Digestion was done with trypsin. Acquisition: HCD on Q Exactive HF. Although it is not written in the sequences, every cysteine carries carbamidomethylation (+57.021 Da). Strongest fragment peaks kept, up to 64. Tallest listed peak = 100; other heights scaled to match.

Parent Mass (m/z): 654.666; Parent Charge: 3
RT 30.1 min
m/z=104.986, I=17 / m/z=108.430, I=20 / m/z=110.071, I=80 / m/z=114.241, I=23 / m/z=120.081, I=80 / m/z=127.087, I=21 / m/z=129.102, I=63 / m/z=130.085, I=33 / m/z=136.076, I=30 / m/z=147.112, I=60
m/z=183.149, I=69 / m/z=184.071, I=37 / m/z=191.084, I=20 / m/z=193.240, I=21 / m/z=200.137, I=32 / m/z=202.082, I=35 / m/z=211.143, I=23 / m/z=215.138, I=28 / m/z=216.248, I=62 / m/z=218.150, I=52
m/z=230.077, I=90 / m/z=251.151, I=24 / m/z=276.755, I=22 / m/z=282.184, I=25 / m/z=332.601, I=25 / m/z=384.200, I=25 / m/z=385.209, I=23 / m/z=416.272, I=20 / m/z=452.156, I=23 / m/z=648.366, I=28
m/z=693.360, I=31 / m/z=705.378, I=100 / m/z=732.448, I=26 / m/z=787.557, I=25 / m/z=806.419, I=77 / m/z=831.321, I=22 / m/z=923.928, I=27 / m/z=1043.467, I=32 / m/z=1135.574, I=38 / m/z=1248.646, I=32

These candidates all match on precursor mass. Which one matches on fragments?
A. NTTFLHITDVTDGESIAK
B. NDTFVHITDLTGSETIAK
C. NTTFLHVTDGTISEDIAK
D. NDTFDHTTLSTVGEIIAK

Chosen: B (NDTFVHITDLTGSETIAK). Match counts for b and y ions: 4 for A, 10 for B, 4 for C and 4 for D.

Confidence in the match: 99%
Marked peaks:
* 705.38 = y7
* 230.08 = b2
* 120.08 = imm. F
* 110.07 = imm. H
* 806.42 = y8
* 129.10 = y1-H2O
* 147.11 = y1
* 218.15 = y2
* 1135.57 = y11
* 202.08 = a2
* 130.09 = y1-NH3
* 1043.47 = b9
* 1248.65 = y12
* 200.14 = y2-H2O
* 693.36 = y13^2+
* 648.37 = y6
* 215.14 = int IT
* 384.20 = int FVH
* 251.15 = int HI